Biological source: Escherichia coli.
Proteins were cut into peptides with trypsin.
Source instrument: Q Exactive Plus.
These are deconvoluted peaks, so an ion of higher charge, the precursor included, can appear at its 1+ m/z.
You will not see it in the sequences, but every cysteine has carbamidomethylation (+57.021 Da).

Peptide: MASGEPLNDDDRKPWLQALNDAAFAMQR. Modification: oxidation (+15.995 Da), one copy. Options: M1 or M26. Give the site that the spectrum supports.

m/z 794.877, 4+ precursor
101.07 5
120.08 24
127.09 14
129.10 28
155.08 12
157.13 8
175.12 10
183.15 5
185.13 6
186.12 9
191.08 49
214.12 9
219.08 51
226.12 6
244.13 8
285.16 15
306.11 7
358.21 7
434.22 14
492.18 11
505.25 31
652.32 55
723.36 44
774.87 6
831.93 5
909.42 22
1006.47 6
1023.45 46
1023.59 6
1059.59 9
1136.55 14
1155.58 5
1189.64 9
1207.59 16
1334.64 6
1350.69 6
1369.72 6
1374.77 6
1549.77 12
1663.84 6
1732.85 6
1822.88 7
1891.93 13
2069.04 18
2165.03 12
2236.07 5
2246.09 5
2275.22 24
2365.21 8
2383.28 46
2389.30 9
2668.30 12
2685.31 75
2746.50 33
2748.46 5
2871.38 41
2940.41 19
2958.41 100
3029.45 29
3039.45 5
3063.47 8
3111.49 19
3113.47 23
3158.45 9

The modification lies on M1, hence M[+15.9949]ASGEPLNDDDRKPWLQALNDAAFAMQR. Fits M1, not M26: y5 at 652.32, y23 at 2685.31 and y26 at 2958.41.

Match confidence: 0.99
Assignments:
m/z 175.12: y1
m/z 434.22: y3
m/z 505.25: y4
m/z 652.32: y5
m/z 723.36: y6
m/z 909.42: y8
m/z 1136.55: y10
m/z 1207.59: y11
m/z 2246.09: y19
m/z 2685.31: y23
m/z 2871.38: y25
m/z 2958.41: y26
m/z 3029.45: y27
m/z 219.08: b2
m/z 306.11: b3
m/z 492.18: b5
m/z 2668.30: y23-NH3
m/z 1334.64: y23-NH3(2+)
m/z 2940.41: y26-H2O
m/z 155.08: b2-CH4SO
m/z 191.08: a2
m/z 157.13: int AL-CO
m/z 185.13: int AL
m/z 101.07: Imm-Q
m/z 120.08: Imm-F